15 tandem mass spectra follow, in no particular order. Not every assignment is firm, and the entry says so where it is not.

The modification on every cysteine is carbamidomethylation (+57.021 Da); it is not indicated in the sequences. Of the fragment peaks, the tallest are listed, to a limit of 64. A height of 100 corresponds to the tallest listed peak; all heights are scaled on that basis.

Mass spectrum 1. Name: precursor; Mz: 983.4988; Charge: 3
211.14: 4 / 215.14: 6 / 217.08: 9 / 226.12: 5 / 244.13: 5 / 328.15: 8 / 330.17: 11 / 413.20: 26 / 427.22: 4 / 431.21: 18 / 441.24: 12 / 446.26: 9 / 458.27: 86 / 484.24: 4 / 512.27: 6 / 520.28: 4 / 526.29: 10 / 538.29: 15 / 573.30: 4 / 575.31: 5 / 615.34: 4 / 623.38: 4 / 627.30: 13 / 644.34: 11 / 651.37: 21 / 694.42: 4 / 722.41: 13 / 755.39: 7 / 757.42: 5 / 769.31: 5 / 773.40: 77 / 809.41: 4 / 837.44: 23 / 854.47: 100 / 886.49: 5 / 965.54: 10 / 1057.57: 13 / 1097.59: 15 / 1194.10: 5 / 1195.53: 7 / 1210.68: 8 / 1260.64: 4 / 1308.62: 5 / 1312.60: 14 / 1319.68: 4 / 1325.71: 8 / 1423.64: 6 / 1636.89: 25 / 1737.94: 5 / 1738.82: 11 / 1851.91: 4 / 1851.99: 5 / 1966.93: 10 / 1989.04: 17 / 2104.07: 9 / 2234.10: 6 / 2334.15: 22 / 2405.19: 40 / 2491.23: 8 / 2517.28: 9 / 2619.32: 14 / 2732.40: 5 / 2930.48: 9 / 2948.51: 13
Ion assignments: 458.27 (y4), 573.30 (y5), 644.34 (y6), 757.42 (y7), 854.47 (y8), 1097.59 (y10), 1210.68 (y11), 1325.71 (y12), 1636.89 (y15), 1737.94 (y16), 1851.99 (y17), 1989.04 (y18), 2104.07 (y19), 2334.15 (y21), 2405.19 (y22), 2619.32 (y24), 2732.40 (y25), 217.08 (b2), 330.17 (b3), 431.21 (b4), 615.34 (b6), 1312.60 (b12), 1738.82 (b16), 1851.91 (b17), 1966.93 (b18), 2491.23 (b23), 965.54 (y9-NH3), 1194.10 (y22-H2O^2), 413.20 (b4-H2O), 526.29 (b5-H2O), 211.14 (internal PI), 215.14 (internal LT), 244.13 (internal DK), 427.22 (internal PTLD)
Best match: TDLTIATEDHNTPTLDIDKPIADPVSR, probability 0.99
Modified residues: none
Chemical formula: C126H206N34O47
Bonds covered: 19 of 26

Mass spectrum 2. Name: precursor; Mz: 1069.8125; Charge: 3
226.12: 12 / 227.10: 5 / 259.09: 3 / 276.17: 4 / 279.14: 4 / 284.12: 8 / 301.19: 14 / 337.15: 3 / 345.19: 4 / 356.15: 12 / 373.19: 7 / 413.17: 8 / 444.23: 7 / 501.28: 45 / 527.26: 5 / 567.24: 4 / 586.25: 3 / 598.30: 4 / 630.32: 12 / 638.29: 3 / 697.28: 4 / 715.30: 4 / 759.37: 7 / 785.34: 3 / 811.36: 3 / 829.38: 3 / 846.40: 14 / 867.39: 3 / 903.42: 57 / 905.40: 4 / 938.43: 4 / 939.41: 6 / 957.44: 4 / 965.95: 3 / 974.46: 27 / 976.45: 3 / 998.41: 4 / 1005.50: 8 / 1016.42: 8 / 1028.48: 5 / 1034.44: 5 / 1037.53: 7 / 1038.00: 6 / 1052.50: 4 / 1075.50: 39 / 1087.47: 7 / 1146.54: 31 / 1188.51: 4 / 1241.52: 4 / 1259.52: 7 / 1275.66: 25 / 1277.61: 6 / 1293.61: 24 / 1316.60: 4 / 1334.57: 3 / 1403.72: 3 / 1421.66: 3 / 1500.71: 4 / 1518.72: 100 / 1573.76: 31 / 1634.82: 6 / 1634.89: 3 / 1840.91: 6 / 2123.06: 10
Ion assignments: 276.17 (y2), 501.28 (y5), 630.32 (y6), 759.37 (y7), 846.40 (y8), 903.42 (y9), 974.46 (y10), 1075.50 (y11), 1146.54 (y12), 1293.61 (y13), 1421.66 (y15), 1518.72 (y16), 965.95 (y20^2), 1034.44 (b11), 1334.57 (b15), 829.38 (y8-NH3), 957.44 (y10-NH3), 1500.71 (y16-H2O), 284.12 (b3-H2O), 413.17 (b4-H2O), 715.30 (b8-H2O), 1016.42 (b11-H2O), 1087.47 (b12-H2O), 1188.51 (b13-H2O), 1259.52 (b14-H2O), 226.12 (internal AGP), 227.10 (internal PE), 259.09 (internal EE), 356.15 (internal PEE), 373.19 (internal PGAF), 444.23 (internal PGAFA)
Best match: ETAESGGTETAATAGPEEPGAFATAGSEEPGATR, probability 0.90
Modified residues: none
Chemical formula: C131H203N37O57
Bonds covered: 15 of 33

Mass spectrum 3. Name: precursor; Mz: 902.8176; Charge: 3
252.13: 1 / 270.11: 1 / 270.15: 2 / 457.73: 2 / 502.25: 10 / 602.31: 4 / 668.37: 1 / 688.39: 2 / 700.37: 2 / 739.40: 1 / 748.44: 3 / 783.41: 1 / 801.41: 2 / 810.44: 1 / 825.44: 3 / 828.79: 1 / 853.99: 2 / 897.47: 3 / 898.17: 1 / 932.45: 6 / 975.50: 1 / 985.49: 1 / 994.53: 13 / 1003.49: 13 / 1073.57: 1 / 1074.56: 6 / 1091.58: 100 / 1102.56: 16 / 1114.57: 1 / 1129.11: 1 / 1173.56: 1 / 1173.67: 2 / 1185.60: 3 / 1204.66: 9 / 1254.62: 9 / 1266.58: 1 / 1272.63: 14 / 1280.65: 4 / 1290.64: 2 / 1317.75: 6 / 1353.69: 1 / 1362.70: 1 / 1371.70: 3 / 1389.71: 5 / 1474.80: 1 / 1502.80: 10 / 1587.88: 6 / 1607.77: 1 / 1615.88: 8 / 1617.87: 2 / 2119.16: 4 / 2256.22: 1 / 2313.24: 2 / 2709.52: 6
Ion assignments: 668.37 (y5), 739.40 (y6), 810.44 (y7), 897.47 (y8), 994.53 (y9), 1091.58 (y10), 1204.66 (y11), 1317.75 (y12), 700.37 (b6), 801.41 (b7), 932.45 (b8), 1003.49 (b9), 502.25 (b9^2), 1102.56 (b10), 602.31 (b11^2), 1290.64 (b12), 1389.71 (b13), 1502.80 (b14), 1615.88 (b15), 1073.57 (y10-H2O), 1074.56 (y10-NH3), 1587.88 (y15-NH3), 783.41 (b7-H2O), 457.73 (b8-H2O^2), 985.49 (b9-H2O), 1185.60 (b11-H2O), 1272.63 (b12-H2O), 1371.70 (b13-H2O), 1474.80 (a14)
Best match: TRDEVVTMAVTSVLIPPSAAGHWLR, probability 0.99
Modified residues: none
Chemical formula: C120H196N34O35S
Bonds covered: 15 of 24

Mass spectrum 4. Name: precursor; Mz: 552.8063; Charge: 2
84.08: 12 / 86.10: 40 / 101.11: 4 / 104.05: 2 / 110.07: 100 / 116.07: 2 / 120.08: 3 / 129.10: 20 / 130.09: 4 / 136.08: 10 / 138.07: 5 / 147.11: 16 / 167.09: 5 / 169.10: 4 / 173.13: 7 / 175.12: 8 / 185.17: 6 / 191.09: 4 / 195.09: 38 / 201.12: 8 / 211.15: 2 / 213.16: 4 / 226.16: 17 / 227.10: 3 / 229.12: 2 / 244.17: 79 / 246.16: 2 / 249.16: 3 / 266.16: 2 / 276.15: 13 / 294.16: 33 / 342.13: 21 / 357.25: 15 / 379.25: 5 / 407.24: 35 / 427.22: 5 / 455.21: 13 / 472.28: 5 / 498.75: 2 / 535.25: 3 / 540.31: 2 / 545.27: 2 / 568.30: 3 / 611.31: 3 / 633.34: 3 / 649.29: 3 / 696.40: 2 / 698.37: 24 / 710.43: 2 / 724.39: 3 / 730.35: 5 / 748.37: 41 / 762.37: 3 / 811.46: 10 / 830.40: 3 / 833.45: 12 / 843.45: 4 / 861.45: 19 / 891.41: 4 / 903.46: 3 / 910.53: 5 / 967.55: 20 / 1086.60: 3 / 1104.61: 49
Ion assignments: 147.11 (y1), 244.17 (y2), 357.25 (y3), 472.28 (y4), 698.37 (y6), 811.46 (y7), 910.53 (y8), 967.55 (y9), 195.09 (b2), 294.16 (b3), 407.24 (b4), 633.34 (b6), 748.37 (b7), 861.45 (b8), 129.10 (y1-H2O), 130.09 (y1-NH3), 226.16 (y2-H2O), 276.15 (b3-H2O), 730.35 (b7-H2O), 167.09 (a2), 266.16 (a3), 379.25 (a4), 833.45 (a8), 1104.61 (precursor), 185.17 (internal VL-CO), 201.12 (internal DL-CO), 211.15 (internal LP), 213.16 (internal VL), 227.10 (internal PE), 229.12 (internal DL), 342.13 (internal PED), 455.21 (internal LPED), 84.08 (imm K-NH3), 86.10 (imm L/I), 101.11 (imm K), 110.07 (imm H)
Best match: HGVLPEDLPK, probability 0.99
Modified residues: none
Chemical formula: C50H81N13O15
Bonds covered: 8 of 9

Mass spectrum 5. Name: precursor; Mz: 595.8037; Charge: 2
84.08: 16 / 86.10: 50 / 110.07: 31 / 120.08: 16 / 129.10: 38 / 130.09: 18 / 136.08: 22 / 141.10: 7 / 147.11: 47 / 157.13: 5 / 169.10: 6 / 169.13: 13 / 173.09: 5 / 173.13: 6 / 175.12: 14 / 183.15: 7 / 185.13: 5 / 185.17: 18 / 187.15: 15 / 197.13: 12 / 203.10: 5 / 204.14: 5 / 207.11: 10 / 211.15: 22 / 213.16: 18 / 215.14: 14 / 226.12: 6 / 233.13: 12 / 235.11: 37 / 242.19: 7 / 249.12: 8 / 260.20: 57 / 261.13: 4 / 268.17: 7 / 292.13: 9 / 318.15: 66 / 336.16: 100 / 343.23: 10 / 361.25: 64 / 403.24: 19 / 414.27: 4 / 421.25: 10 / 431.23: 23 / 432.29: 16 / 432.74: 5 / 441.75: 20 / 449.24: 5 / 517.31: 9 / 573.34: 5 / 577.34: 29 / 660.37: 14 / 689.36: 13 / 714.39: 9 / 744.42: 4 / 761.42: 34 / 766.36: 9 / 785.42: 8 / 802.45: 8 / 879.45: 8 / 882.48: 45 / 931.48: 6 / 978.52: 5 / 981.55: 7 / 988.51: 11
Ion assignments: 175.12 (y1), 517.31 (y5), 689.36 (y7), 802.45 (y8), 931.48 (y9), 988.51 (y10), 203.10 (b2), 785.42 (y8-NH3), 86.10 (imm L/I)
Best match: TTGEIGDALASR, probability 0.85
Modified residues: none
Chemical formula: C48H83N15O20
Bonds covered: 6 of 11

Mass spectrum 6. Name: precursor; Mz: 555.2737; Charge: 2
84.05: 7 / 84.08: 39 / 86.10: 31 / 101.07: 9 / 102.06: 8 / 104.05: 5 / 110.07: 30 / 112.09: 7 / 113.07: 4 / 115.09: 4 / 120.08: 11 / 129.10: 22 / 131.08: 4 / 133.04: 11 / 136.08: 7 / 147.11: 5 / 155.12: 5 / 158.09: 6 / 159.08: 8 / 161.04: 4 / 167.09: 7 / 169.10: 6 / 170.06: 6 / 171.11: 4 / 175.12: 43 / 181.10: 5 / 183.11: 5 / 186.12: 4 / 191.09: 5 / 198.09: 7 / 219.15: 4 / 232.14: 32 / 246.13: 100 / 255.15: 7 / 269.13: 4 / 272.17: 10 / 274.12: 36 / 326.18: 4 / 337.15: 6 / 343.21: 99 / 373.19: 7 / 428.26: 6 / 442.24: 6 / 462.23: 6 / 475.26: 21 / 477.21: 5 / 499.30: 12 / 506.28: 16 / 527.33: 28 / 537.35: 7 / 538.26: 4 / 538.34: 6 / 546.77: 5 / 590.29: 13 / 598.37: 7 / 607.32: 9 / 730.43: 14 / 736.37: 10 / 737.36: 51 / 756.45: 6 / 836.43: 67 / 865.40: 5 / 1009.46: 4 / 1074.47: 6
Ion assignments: 175.12 (y1), 232.14 (y2), 475.26 (y4), 590.29 (y5), 737.36 (y6), 836.43 (y7), 274.12 (b2), 373.19 (b3), 158.09 (y1-NH3), 133.04 (a1), 246.13 (a2), 546.77 (precursor-NH3^2), 84.08 (imm K-NH3), 86.10 (imm L/I), 112.09 (imm R-NH3), 120.08 (imm F)
Best match: CIVFDKDGR, probability 0.99
Modified residues: only the fixed ones
Chemical formula: C47H76N14O15S
Bonds covered: 6 of 8

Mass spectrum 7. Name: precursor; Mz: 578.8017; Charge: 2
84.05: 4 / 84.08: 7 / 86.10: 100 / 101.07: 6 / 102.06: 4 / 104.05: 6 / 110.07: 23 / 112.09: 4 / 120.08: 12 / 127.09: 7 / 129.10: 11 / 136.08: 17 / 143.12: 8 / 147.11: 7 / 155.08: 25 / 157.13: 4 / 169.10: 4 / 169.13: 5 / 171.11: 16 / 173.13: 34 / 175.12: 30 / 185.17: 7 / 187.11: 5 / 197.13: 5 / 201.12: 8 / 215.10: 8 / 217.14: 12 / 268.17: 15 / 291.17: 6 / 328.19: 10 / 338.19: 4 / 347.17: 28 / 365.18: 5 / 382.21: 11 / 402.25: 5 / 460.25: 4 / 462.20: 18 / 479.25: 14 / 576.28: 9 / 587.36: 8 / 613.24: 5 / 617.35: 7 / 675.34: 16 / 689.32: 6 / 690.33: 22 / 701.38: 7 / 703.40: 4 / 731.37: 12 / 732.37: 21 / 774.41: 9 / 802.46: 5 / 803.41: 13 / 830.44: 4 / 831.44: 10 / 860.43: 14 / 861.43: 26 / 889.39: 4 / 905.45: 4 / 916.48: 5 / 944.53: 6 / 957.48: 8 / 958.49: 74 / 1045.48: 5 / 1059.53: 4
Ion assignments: 175.12 (y1), 347.17 (y3), 462.20 (y4), 689.32 (y6), 201.12 (b2), 173.13 (a2), 268.17 (internal LPG), 382.21 (internal PGLN), 86.10 (imm L/I), 112.09 (imm R-NH3)
Best match: SLPGLNIDGDR, probability 0.99
Modified residues: none
Chemical formula: C48H81N15O18
Bonds covered: 5 of 10

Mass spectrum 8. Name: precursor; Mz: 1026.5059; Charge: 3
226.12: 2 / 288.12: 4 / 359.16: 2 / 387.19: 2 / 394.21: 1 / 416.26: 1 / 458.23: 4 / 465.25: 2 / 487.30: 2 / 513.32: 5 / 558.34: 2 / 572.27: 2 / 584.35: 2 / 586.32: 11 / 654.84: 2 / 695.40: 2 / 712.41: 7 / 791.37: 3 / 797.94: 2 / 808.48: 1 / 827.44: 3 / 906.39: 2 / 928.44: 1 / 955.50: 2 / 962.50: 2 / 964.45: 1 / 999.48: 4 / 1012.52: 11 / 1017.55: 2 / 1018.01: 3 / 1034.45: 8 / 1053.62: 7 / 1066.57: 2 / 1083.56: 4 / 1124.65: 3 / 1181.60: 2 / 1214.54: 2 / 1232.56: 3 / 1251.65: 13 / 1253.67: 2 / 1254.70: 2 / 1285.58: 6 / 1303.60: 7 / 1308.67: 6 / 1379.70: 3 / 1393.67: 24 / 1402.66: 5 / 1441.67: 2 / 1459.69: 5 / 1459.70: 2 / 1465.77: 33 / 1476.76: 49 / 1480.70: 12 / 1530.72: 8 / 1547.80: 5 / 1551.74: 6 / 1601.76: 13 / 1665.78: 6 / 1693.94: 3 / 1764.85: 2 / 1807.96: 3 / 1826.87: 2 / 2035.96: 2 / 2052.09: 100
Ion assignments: 416.26 (y4), 513.32 (y5), 584.35 (y6), 712.41 (y8), 827.44 (y9), 955.50 (y10), 1012.52 (y11), 1083.56 (y12), 1251.65 (y14), 1308.67 (y15), 654.84 (y15^2), 1379.70 (y16), 1476.76 (y17), 1547.80 (y18), 791.37 (b7), 906.39 (b8), 1034.45 (b9), 1232.56 (b11), 1303.60 (b12), 1402.66 (b13), 1459.69 (b14), 1530.72 (b15), 1601.76 (b16), 1826.87 (b19), 1214.54 (b11-H2O), 1285.58 (b12-H2O), 1441.67 (b14-H2O), 1393.67 (b31-H2O^2), 226.12 (internal QP), 394.21 (internal PAGPA)
Best match: ANEPEHIDQPTAVGAAPAGPAAGQDGAAPAAVR, probability 0.99
Modified residues: none
Chemical formula: C130H205N41O46
Bonds covered: 20 of 32

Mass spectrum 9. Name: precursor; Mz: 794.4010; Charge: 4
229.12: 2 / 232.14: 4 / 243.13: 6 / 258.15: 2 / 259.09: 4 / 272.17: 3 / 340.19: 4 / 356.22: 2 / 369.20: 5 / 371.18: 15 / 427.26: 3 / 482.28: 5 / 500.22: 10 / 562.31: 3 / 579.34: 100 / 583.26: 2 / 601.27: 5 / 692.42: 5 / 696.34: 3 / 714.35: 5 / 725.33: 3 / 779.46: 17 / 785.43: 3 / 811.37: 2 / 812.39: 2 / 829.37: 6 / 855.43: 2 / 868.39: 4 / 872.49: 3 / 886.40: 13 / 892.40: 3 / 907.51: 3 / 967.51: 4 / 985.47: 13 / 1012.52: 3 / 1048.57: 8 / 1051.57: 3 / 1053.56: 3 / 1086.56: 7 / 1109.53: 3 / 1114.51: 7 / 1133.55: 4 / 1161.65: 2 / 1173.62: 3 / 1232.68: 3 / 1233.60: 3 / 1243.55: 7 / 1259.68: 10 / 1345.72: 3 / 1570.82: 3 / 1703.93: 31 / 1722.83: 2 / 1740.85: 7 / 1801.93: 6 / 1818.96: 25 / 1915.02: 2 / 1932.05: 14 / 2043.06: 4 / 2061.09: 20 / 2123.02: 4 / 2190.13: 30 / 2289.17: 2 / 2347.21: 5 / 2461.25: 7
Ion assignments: 232.14 (y2), 369.20 (y3), 482.28 (y4), 579.34 (y5), 692.42 (y6), 779.46 (y7), 907.51 (y8), 1051.57 (y10), 1703.93 (y16), 1818.96 (y17), 1932.05 (y18), 2061.09 (y19), 2190.13 (y20), 1173.62 (y22^2), 2461.25 (y23), 371.18 (b3), 500.22 (b4), 601.27 (b5), 714.35 (b6), 886.40 (b8), 985.47 (b9), 1114.51 (b10), 1243.55 (b11), 1740.85 (b15), 562.31 (y5-NH3), 1801.93 (y17-NH3), 1915.02 (y18-NH3), 1086.56 (y20-H2O^2), 583.26 (b5-H2O), 696.34 (b6-H2O), 811.37 (b7-H2O), 868.39 (b8-H2O), 1722.83 (b15-H2O), 229.12 (internal LD), 243.13 (internal LE), 259.09 (internal EE), 340.19 (internal PLE)
Best match: CPLETLDGVEEIDIRPGTQSGQSIPLHGR, probability 0.99
Modified residues: only the fixed ones
Chemical formula: C134H220N40O47S
Bonds covered: 20 of 28

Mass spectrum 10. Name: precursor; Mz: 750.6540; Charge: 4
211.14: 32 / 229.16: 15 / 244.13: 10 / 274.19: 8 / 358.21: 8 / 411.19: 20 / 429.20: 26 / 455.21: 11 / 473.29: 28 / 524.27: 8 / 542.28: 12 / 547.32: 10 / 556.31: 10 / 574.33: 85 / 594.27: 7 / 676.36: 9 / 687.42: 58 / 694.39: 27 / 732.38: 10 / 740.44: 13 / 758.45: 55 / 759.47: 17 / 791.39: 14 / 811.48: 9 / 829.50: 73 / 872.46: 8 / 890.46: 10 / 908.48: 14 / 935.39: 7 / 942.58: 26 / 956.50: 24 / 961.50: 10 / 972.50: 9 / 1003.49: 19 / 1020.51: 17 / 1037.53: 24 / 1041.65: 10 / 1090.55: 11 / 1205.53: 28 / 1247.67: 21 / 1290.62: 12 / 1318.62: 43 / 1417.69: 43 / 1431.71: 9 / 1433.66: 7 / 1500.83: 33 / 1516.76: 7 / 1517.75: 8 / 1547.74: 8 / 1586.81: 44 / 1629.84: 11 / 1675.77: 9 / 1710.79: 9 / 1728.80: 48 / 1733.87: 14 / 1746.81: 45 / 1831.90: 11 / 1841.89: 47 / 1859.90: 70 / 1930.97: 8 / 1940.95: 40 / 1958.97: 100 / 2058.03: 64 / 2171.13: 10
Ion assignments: 473.29 (y4), 574.33 (y5), 687.42 (y6), 758.45 (y7), 829.50 (y8), 942.58 (y9), 1041.65 (y10), 429.20 (b4), 542.28 (b5), 1675.77 (b15), 1746.81 (b16), 1859.90 (b17), 1958.97 (b18), 2058.03 (b19), 2171.13 (b20), 740.44 (y7-H2O), 811.48 (y8-H2O), 411.19 (b4-H2O), 524.27 (b5-H2O), 1728.80 (b16-H2O), 1841.89 (b17-H2O), 1940.95 (b18-H2O), 1020.51 (b19-H2O^2), 1831.90 (a17), 1930.97 (a18), 211.14 (internal IP)
Best match: EALDIPVFHDDQHGTAIVVLAALTNALR, probability 0.90
Modified residues: none
Chemical formula: C134H215N37O41
Bonds covered: 12 of 27

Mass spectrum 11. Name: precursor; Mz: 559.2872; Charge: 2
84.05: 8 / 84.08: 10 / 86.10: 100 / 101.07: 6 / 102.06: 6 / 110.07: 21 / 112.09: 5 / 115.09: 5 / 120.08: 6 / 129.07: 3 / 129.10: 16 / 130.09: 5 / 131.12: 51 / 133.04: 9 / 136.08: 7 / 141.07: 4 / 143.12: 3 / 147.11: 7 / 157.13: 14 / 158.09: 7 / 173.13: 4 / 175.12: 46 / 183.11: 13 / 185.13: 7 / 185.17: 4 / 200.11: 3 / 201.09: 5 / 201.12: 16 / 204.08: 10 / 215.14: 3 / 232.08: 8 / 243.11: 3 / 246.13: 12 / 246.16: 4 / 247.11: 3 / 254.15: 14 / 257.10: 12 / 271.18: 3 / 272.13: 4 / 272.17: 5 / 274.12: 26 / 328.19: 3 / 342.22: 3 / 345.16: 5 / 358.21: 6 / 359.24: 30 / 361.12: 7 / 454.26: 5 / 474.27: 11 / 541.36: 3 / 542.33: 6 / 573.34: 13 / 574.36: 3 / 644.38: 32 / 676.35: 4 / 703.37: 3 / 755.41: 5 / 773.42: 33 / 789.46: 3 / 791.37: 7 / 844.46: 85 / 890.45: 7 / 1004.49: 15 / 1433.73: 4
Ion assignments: 175.12 (y1), 246.16 (y2), 359.24 (y3), 474.27 (y4), 573.34 (y5), 644.38 (y6), 773.42 (y7), 844.46 (y8), 1004.49 (y9), 274.12 (b2), 345.16 (b3), 158.09 (y1-NH3), 342.22 (y3-NH3), 755.41 (y7-H2O), 246.13 (a2), 157.13 (internal LA-CO), 185.13 (internal LA), 201.09 (internal AE), 204.08 (internal CA-CO), 232.08 (internal CA), 272.13 (internal AEA), 328.19 (internal VDL), 361.12 (internal CAE), 84.05 (imm E-H2O), 86.10 (imm L/I), 102.06 (imm E), 112.09 (imm R-NH3), 133.04 (imm C(cam))
Best match: LCAEAVDLAR, probability 0.99
Modified residues: only the fixed ones
Chemical formula: C46H80N14O16S
Bonds covered: 9 of 9

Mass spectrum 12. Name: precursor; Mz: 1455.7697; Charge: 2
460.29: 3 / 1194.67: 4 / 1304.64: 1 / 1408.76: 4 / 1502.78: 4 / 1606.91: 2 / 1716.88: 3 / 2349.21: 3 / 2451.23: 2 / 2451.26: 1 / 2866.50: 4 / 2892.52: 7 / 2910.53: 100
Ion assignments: 460.29 (y4), 1304.64 (y13), 1502.78 (y15), 1716.88 (y17), 1194.67 (b11), 1408.76 (b13), 1606.91 (b15), 2451.26 (b24), 2910.53 (precursor)
Best match: ALLRPGALWTDVDVVPATGSTNTDLTAR, probability 0.60

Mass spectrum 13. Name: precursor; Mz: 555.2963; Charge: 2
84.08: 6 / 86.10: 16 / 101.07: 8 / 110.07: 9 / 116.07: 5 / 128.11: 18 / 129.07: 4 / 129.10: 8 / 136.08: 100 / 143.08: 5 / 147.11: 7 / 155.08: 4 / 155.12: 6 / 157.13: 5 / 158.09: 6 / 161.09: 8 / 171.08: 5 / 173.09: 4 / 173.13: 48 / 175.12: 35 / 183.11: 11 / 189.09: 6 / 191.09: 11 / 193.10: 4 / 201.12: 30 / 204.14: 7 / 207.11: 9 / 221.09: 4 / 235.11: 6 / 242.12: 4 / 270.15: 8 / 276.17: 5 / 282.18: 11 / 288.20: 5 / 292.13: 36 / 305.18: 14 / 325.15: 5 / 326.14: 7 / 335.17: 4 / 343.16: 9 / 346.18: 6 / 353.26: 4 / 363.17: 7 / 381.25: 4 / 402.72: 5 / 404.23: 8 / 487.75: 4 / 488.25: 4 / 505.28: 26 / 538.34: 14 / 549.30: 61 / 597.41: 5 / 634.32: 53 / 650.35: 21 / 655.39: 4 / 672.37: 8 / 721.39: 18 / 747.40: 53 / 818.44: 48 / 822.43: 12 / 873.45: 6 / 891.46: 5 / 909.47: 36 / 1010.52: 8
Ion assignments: 147.11 (y1), 204.14 (y2), 305.18 (y3), 549.30 (y5), 650.35 (y6), 721.39 (y7), 822.43 (y8), 909.47 (y9), 1010.52 (y10), 201.12 (b2), 129.10 (y1-H2O), 402.72 (y8-H2O^2), 891.46 (y9-H2O), 183.11 (b2-H2O), 270.15 (b3-H2O), 173.13 (a2), 346.18 (internal TPF), 84.08 (imm K-NH3)
Best match: VTSTATPFTGK, probability 0.99
Modified residues: none
Chemical formula: C49H80N12O17
Bonds covered: 9 of 10

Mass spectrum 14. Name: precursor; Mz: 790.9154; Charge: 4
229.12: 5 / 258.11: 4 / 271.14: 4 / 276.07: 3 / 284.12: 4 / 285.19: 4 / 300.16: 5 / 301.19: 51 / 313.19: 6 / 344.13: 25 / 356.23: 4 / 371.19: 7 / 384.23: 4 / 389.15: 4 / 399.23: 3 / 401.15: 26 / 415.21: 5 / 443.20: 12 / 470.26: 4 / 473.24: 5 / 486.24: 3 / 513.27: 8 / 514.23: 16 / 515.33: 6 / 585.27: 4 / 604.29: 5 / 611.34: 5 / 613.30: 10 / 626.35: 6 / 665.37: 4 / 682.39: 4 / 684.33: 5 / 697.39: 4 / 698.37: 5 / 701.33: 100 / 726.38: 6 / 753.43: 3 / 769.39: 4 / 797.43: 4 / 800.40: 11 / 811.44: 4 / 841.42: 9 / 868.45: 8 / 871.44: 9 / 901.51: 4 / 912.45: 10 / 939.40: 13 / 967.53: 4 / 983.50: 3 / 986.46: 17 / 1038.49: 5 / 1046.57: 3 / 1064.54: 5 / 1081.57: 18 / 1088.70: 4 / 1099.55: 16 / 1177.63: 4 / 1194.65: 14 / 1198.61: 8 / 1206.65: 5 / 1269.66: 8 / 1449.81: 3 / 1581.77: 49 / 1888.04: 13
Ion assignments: 301.19 (y3), 473.24 (y5), 701.33 (y7), 800.40 (y8), 871.44 (y9), 986.46 (y10), 1099.55 (y11), 1198.61 (y12), 1269.66 (y13), 313.19 (b4), 384.23 (b5), 513.27 (b6), 626.35 (b7), 697.39 (b8), 811.44 (b9), 868.45 (b10), 967.53 (b11), 1081.57 (b13), 1194.65 (b14), 1449.81 (b17), 1064.54 (b13-NH3), 1177.63 (b14-NH3), 285.19 (a4), 356.23 (a5), 229.12 (internal LD), 271.14 (internal NGV), 300.16 (internal LDA), 344.13 (internal PMD), 399.23 (internal AVLD), 401.15 (internal PMGD), 443.20 (internal PMDV), 514.23 (internal PMDVA), 613.30 (internal PMDVAV)
Best match: GAALAEIANGVGGLLAAPMDVAVLDAVPMGDPGK, probability 0.99
Modified residues: none
Chemical formula: C138H230N36O44S2
Bonds covered: 20 of 33

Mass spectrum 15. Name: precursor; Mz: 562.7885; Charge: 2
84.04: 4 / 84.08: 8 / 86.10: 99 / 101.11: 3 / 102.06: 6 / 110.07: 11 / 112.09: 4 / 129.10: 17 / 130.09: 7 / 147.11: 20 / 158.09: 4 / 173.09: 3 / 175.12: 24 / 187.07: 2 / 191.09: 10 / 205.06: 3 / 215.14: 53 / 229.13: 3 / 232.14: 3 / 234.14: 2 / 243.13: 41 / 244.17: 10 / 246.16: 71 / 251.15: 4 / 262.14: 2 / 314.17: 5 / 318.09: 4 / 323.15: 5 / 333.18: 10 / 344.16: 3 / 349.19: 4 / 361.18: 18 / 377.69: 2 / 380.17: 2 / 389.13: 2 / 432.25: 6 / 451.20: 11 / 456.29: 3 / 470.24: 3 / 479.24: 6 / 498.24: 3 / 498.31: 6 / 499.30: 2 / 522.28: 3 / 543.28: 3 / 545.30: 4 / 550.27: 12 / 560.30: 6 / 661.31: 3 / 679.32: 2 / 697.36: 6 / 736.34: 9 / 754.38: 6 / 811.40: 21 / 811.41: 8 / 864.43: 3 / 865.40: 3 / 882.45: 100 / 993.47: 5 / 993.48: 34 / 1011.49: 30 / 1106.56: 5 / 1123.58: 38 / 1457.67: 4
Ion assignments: 147.11 (y1), 333.18 (y3), 432.25 (y4), 560.30 (y5), 697.36 (y6), 349.19 (y6^2), 754.38 (y7), 377.69 (y7^2), 811.40 (y8), 882.45 (y9), 1011.49 (y10), 243.13 (b2), 314.17 (b3), 129.10 (y1-H2O), 130.09 (y1-NH3), 543.28 (y5-NH3), 864.43 (y9-H2O), 993.48 (y10-H2O), 215.14 (a2), 187.07 (internal GE), 323.15 (internal GHQ), 380.17 (internal GGHQ), 84.04 (imm E-H2O), 84.08 (imm K-NH3), 86.10 (imm L/I), 101.11 (imm K), 102.06 (imm E), 110.07 (imm H)
Best match: IEAGGHQVGEK, probability 0.99
Modified residues: none
Chemical formula: C47H77N15O17
Bonds covered: 9 of 10

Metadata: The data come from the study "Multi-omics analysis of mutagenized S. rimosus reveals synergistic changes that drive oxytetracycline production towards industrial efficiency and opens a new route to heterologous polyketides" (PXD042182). The biological source of the sample is Streptomyces rimosus subsp. rimosus. Digestion was done with trypsin. The experiment used Q Exactive HF as its mass spectrometer. Where isotope peaks gave a fragment's charge, it was converted to its singly charged m/z.